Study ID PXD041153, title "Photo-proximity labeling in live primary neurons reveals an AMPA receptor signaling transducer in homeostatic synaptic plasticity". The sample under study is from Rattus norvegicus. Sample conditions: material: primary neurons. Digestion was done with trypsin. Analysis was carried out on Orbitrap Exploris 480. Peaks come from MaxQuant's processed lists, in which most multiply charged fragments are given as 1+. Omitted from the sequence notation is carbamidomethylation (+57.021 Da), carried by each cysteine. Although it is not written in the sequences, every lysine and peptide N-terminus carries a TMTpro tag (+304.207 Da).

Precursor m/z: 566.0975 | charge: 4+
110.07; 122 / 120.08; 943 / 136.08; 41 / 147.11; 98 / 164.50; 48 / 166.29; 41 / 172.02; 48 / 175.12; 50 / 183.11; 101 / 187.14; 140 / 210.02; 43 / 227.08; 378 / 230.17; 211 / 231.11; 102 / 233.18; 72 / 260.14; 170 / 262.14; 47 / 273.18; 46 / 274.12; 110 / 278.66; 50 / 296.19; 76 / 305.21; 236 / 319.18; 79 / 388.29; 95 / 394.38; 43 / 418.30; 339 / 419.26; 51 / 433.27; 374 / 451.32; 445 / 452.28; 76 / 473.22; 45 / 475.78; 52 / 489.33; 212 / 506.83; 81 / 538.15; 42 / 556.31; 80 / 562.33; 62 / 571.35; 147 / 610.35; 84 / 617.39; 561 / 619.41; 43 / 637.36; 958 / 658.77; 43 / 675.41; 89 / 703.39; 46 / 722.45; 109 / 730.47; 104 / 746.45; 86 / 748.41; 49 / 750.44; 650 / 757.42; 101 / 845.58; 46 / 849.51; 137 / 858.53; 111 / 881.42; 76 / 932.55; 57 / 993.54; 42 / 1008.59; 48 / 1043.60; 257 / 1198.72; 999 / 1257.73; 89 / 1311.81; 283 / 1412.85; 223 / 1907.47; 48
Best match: QFGIVTIGEEKK 0.99
Modified residues: only the fixed ones; Formula: C85[13C]21H176N18[15N]6O28; Backbone bonds with an ion: 9 of 11; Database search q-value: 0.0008; From protein: Neuronal membrane glycoprotein M6-a (Gpm6a, Q812E9); Species: Rattus norvegicus; Neutral mass: 2260.361 Da
Ions assigned: 120.08 F immonium, 305.21 intact tag, 433.27 b1, 451.32 y1, 506.83 y3²⁺, 562.33 b2-H2O, 571.35 y4²⁺, 637.36 b3, 722.45 a4, 748.41 int(GEEK), 750.44 b4, 849.51 b5, 932.55 b6-H2O, 1198.72 y5, 1311.81 y6, 1412.85 y7